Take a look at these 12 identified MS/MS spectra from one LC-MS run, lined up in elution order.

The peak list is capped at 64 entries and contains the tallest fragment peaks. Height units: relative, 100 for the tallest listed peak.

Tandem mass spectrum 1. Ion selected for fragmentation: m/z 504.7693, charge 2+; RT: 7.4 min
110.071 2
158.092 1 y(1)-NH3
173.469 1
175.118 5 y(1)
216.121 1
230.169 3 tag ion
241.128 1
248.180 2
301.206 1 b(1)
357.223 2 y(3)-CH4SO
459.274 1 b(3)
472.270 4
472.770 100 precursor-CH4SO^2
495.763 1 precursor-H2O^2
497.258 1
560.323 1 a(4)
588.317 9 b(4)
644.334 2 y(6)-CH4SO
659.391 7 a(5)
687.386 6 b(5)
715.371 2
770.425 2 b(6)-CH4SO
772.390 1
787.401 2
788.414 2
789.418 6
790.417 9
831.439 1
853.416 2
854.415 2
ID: [TMT6plex]-ASAEVM[Oxidation]R [90%]
Monoisotopic mass: 1007.5273 Da
Intensity explained: 78%
Cleavages seen: 5 of 6

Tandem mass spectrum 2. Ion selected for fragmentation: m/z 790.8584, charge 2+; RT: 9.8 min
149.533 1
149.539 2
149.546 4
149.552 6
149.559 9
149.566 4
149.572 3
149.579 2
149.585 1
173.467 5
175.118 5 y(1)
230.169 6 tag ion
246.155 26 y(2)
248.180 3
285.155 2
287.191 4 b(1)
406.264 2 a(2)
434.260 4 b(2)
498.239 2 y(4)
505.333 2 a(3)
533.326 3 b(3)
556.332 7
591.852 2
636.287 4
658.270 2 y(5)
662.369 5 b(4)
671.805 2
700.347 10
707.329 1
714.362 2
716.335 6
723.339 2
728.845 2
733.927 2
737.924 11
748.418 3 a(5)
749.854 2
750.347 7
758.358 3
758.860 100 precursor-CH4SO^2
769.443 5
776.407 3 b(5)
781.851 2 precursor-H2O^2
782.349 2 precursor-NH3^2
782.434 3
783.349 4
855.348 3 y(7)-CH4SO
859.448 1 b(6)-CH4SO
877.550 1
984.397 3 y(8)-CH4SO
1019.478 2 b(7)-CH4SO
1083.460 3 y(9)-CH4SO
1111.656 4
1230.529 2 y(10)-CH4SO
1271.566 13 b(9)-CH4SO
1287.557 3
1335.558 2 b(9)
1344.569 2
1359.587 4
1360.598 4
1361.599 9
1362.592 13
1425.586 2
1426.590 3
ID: [TMT6plex]-GFVENM[Oxidation]C[Carbamidomethyl]HDAR [99%]
Monoisotopic mass: 1579.7074 Da
Intensity explained: 55%
Cleavages seen: 9 of 10

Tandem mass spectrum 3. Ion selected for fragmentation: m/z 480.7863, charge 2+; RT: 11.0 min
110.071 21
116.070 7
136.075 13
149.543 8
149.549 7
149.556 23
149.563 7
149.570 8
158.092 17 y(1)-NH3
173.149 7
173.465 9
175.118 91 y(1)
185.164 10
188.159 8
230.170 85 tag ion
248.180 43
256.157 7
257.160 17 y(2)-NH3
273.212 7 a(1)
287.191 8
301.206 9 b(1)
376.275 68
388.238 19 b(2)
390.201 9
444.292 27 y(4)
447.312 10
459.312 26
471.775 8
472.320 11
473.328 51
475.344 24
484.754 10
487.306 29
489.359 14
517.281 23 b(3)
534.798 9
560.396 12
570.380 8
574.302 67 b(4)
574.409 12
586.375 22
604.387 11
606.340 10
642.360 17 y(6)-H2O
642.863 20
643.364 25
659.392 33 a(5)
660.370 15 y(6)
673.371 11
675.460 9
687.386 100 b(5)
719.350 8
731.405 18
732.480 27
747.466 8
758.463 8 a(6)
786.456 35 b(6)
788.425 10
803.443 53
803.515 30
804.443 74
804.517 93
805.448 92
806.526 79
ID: [TMT6plex]-ASEGLVR [99%]
Monoisotopic mass: 959.5603 Da
Intensity explained: 34%
Cleavages seen: 6 of 6

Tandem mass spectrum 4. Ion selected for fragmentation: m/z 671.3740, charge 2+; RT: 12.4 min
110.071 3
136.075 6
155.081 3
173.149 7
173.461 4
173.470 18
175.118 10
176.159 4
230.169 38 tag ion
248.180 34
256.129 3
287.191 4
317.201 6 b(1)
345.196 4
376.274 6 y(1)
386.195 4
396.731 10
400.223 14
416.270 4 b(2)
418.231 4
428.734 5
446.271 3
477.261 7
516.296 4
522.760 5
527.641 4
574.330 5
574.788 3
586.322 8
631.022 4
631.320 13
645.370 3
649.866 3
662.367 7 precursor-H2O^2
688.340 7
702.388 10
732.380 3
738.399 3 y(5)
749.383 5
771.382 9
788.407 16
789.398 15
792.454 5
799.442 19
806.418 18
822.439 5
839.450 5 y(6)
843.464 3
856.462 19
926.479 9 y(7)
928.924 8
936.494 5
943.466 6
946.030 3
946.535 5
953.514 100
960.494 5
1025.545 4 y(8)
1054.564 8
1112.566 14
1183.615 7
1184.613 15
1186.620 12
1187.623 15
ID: [TMT6plex]-SVSTGSMSK[TMT6plex] [90%]
Monoisotopic mass: 1340.7375 Da
Intensity explained: 13%
Cleavages seen: 5 of 8

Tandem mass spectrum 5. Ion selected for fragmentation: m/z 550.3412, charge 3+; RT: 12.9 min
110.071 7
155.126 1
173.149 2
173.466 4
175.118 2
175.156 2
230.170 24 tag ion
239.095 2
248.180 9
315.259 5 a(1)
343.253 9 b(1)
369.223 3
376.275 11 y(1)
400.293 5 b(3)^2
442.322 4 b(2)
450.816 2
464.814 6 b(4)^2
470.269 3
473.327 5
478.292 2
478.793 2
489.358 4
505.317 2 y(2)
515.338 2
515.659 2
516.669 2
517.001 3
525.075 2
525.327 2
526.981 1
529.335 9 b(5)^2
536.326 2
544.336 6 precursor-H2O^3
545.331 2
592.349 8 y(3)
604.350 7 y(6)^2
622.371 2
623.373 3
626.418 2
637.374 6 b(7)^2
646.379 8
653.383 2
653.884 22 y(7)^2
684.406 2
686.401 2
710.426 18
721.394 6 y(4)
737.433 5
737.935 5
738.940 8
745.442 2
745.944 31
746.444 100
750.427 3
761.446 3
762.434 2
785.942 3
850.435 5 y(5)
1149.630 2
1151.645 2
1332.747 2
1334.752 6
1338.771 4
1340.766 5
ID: [TMT6plex]-IVK[TMT6plex]EESEK[TMT6plex] [99%]
Monoisotopic mass: 1648.0016 Da
Intensity explained: 32%
Cleavages seen: 7 of 7

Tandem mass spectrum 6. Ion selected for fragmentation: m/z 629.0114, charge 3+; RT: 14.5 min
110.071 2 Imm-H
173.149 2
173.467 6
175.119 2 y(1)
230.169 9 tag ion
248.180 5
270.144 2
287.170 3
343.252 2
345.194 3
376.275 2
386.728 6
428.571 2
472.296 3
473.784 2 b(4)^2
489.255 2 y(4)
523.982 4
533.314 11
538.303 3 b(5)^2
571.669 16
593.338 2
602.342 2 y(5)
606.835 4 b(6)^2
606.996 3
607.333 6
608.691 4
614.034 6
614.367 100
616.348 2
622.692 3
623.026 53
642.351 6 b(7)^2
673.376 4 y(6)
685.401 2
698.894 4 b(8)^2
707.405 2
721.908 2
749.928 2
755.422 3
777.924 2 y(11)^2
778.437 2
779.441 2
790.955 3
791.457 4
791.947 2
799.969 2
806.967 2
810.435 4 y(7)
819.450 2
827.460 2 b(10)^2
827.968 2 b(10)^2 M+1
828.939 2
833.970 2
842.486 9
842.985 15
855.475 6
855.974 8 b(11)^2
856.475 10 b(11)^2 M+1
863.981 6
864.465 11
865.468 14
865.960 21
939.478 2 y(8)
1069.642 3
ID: [TMT6plex]-TK[TMT6plex]EEEHALWAGR [90%]
Monoisotopic mass: 1884.0259 Da
Intensity explained: 16%
Cleavages seen: 8 of 11

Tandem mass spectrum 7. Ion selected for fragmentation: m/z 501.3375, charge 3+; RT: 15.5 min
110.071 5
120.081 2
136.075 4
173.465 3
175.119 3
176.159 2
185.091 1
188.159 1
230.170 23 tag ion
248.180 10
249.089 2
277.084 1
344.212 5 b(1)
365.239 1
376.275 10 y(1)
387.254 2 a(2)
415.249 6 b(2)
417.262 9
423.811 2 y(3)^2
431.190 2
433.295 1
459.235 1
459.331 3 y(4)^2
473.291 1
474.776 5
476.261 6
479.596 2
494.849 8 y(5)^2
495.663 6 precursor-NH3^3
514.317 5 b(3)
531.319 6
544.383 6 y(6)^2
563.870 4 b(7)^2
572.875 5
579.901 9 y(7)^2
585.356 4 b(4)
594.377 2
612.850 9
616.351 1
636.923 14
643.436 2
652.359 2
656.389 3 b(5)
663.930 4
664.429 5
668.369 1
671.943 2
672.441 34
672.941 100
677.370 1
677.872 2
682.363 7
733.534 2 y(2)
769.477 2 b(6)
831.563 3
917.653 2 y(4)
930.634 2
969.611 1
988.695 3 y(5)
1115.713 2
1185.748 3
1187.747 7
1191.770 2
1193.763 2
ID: [TMT6plex]-NAVAALK[TMT6plex]K[TMT6plex] [99%]
Monoisotopic mass: 1500.9960 Da
Intensity explained: 27%
Cleavages seen: 7 of 7

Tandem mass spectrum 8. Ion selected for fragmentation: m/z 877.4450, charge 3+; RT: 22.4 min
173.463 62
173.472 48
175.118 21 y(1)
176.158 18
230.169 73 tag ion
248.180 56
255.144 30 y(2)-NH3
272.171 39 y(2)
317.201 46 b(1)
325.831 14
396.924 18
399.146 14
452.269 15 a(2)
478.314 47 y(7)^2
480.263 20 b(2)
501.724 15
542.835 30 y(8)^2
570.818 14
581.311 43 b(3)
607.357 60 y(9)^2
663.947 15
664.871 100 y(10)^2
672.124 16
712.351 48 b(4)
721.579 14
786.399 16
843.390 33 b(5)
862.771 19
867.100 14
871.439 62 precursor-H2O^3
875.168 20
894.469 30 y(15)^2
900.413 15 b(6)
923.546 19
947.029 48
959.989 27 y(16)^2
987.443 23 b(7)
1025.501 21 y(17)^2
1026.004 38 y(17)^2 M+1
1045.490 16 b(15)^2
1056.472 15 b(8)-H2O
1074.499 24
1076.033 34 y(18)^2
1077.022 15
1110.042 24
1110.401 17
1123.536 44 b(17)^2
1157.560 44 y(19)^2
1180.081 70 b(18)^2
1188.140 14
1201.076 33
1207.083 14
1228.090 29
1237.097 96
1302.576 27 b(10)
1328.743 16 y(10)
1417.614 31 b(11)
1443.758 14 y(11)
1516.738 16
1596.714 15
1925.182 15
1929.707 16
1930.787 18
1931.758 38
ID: [TMT6plex]-SYTMMGSSIDDEEGK[TMT6plex]GVIPR [99%]
Monoisotopic mass: 2629.3133 Da
Intensity explained: 58%
Cleavages seen: 16 of 19

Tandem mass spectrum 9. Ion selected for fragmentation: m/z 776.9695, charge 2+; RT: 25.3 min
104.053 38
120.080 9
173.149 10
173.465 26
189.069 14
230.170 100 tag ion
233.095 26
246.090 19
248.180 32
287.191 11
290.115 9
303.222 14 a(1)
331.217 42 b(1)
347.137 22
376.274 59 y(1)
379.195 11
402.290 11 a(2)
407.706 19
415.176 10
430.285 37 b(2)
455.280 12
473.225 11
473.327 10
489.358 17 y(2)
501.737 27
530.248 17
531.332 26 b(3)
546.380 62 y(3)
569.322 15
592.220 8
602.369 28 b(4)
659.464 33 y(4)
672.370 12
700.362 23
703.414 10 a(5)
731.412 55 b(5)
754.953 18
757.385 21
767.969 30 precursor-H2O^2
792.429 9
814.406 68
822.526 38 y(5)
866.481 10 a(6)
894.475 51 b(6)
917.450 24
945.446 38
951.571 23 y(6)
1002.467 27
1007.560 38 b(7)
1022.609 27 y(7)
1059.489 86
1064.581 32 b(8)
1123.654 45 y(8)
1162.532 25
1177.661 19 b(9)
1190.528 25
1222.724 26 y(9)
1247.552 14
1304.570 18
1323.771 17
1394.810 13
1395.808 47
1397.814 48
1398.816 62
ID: [TMT6plex]-TVTAEYLGLK[TMT6plex] [99%]
Monoisotopic mass: 1551.9278 Da
Intensity explained: 47%
Cleavages seen: 9 of 9

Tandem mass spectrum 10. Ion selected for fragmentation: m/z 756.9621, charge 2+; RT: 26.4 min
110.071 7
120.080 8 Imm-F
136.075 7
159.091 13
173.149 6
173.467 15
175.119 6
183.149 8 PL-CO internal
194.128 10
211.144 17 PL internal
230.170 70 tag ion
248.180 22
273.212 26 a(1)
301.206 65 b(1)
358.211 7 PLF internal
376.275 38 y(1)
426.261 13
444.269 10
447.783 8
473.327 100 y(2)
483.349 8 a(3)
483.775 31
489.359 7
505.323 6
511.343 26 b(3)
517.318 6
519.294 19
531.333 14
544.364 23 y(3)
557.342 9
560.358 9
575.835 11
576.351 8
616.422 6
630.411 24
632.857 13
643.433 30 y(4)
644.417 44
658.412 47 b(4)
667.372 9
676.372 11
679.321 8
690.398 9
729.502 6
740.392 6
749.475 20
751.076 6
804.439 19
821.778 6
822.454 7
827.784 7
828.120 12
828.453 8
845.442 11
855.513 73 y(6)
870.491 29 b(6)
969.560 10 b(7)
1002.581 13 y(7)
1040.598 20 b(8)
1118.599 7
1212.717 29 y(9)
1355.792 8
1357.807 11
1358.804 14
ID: [TMT6plex]-APLFPDVAPK[TMT6plex] [99%]
Monoisotopic mass: 1511.9117 Da
Intensity explained: 56%
Cleavages seen: 7 of 9

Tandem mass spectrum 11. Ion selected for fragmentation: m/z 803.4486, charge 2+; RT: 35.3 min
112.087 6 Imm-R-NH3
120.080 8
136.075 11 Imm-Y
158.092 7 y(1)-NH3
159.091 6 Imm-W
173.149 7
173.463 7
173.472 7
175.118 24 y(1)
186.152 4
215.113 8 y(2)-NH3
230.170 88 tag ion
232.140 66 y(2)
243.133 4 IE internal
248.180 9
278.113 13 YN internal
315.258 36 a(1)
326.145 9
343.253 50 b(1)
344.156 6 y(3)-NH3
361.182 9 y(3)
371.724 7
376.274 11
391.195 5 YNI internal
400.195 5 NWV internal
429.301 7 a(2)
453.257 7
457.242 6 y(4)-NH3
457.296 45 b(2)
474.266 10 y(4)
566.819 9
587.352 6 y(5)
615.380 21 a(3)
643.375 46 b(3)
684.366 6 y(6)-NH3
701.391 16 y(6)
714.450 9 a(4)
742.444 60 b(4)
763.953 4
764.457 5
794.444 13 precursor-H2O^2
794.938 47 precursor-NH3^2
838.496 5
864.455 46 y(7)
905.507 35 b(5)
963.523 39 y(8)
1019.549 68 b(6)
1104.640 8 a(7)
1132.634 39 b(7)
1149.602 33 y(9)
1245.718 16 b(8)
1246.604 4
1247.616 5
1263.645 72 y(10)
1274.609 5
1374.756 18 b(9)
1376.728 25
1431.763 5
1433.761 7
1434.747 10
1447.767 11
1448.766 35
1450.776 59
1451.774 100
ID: [TMT6plex]-LNWVYNIIEGR [99%]
Monoisotopic mass: 1604.8878 Da
Intensity explained: 73%
Cleavages seen: 10 of 10

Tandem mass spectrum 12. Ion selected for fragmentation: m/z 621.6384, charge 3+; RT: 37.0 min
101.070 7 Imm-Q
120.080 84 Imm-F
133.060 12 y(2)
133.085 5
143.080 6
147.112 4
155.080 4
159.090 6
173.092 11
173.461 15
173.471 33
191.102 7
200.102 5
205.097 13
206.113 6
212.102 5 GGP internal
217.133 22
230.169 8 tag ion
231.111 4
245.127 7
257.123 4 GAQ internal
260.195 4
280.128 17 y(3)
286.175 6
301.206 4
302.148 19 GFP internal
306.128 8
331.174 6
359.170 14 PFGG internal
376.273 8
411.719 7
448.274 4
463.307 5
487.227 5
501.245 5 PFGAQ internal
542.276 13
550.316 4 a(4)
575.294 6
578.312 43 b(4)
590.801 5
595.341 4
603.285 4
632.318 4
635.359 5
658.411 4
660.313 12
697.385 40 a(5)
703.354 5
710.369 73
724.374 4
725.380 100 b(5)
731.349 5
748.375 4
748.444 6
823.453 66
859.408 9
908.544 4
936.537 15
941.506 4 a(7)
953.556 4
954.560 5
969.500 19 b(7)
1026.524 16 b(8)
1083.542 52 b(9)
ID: [TMT6plex]-FGSGFPFGGPFGAQFGG [90%]
Monoisotopic mass: 1861.8991 Da
Intensity explained: 49%
Cleavages seen: 7 of 16

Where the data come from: Sample from Thermochaetoides thermophila. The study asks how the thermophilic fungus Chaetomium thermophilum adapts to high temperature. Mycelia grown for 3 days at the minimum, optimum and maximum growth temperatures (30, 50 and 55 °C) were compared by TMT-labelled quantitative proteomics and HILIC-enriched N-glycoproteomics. Experimental condition: strain: CGMCC 3.17990; material: mycelium; medium: CCM medium; time: 3 days growth; temperature: 30, 50 and 55 °C mixed in one TMT set; fraction: 14. Enzyme: trypsin. Which instrument and fragmentation? Q Exactive Plus and HCD.